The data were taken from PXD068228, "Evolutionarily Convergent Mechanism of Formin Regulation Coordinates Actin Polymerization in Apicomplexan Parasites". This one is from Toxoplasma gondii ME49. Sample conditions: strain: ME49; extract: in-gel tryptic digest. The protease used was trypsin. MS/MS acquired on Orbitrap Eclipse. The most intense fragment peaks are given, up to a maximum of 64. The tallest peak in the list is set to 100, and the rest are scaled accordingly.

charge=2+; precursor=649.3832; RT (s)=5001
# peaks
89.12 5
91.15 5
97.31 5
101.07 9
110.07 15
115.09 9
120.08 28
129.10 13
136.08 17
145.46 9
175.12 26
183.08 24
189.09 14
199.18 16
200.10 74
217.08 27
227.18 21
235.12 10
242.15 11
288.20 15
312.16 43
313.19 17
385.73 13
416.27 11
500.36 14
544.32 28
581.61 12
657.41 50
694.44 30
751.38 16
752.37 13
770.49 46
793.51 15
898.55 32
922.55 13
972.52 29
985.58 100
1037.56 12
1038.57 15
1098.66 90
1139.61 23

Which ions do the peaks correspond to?
y8 = 985.58; y9 = 1098.66; b2 = 200.10; y5 = 657.41; y6 = 770.49; y7 = 898.55; y4 = 544.32; y1 = 175.12; b2-NH3 = 183.08; int(IL) = 227.18; b3 = 313.19; int(IL-CO) = 199.18; y2 = 288.20; y3 = 416.27; int(QL) = 242.15; immonium Q = 101.07

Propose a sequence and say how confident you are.
  AQLSQILQQLR, 99%

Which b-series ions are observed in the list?
b2 and b3.